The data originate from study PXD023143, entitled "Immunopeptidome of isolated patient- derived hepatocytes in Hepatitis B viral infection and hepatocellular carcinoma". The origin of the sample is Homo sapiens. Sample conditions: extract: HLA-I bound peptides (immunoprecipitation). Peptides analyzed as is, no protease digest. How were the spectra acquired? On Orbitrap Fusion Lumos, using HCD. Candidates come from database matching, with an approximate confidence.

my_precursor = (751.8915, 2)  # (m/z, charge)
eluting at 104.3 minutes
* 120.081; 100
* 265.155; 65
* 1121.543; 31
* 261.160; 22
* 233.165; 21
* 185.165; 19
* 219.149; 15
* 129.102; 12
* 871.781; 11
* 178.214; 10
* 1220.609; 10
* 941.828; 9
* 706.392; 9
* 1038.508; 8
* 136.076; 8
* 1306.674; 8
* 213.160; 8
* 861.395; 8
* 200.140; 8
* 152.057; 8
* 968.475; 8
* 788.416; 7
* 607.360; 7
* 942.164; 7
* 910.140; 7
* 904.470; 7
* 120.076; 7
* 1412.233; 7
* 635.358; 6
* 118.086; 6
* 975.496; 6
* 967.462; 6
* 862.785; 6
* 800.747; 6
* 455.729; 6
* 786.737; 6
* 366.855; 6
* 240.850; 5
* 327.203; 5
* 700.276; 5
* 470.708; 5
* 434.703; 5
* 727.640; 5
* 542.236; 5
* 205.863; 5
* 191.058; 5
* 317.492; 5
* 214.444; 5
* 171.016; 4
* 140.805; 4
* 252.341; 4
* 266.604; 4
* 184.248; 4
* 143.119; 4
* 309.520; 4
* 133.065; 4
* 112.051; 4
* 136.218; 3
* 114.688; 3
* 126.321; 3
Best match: FLFGGLAGM(ox)GATVFV
Confidence: 0.99
Modified residues: oxidation on M9; Share of listed intensity explained: 49%; Backbone bonds with an ion: 7 of 14; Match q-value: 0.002; Protein's organism: Homo sapiens; Precursor neutral mass: 1501.768 Da; Residues whose order the peaks leave open: F1-L2, F3-L6, G8-G10, T12-V13
Assigned peaks: 120.081 is imm(F), 265.155 is y2, 1121.543 is b12-H2O, 261.160 is b2, 233.165 is a2, 1220.609 is b13-H2O, 706.392 is b7, 1038.508 is b11, 607.360 is a6, 635.358 is b6, 118.086 is y1, 967.462 is b10